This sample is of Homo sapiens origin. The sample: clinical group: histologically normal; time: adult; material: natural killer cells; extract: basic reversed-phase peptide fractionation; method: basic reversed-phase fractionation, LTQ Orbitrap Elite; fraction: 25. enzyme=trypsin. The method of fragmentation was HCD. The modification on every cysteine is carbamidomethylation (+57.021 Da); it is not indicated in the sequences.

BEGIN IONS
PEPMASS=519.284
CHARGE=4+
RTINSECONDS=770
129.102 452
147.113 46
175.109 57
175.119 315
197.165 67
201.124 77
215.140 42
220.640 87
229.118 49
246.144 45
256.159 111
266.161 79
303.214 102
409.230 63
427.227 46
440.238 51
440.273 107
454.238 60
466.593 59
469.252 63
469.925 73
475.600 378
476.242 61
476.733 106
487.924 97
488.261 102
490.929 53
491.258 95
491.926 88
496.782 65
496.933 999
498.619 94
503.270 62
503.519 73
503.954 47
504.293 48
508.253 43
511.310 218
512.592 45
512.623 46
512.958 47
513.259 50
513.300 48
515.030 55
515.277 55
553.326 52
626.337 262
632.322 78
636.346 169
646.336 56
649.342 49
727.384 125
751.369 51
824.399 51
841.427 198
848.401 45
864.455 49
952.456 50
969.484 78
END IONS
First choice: KLEQHKDLLQNTDAHKR (very strong)
Molecular formula: C88H148N30O28; Calculated mass: 2073.1079 Da; Bond coverage: 12 of 16; Source protein: Nesprin-1 (SYNE1, Q8NF91); Protein positions: 445-461; Measured neutral mass: 2073.107 Da; Order not shown by the fragments: L2-H5, K6-D7
Peak assignments: 175.119: y1, 303.214: y2, 440.273: y3, 220.640: y3++, 511.310: y4, 256.159: y4++, 626.337: y5, 727.384: y6, 841.427: y7, 969.484: y8, 649.342: y16+++, 636.346: b5, 440.238: b7++, 496.782: b8++, 553.326: b9++, 824.399: y7-NH3, 952.456: y8-NH3, 476.242: y8-H2O++, 476.733: y8-NH3++, 515.030: prec-NH3++++, 508.253: LEQH internal, 515.277: prec-NH3++++ isotope